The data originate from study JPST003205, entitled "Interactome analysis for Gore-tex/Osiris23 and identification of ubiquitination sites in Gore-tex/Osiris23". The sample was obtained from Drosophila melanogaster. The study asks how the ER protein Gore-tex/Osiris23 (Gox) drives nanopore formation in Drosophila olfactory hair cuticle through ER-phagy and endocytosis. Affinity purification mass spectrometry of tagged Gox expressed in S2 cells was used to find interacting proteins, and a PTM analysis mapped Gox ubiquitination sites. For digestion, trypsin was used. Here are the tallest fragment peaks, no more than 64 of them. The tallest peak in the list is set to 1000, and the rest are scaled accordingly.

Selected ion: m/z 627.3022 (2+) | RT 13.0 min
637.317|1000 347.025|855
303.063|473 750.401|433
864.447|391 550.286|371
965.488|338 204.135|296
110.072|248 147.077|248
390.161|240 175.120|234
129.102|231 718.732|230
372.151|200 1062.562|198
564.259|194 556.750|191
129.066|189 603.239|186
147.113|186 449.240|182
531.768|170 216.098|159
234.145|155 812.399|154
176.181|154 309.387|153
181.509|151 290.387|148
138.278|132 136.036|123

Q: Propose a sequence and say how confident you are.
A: SSNTNLSTTNSK
Confidence: very strong, 99%
Runners-up: n/a

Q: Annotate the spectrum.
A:
129.10 → y1-18
147.08 → a2
147.11 → y1
216.10 → int NT
234.15 → y2
372.15 → b4-18
390.16 → b4
449.24 → y4
550.29 → y5
637.32 → y6
750.40 → y7
864.45 → y8
965.49 → y9

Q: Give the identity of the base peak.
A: m/z 637.317 is y6: the last 6 residues (STTNSK), charge 1+.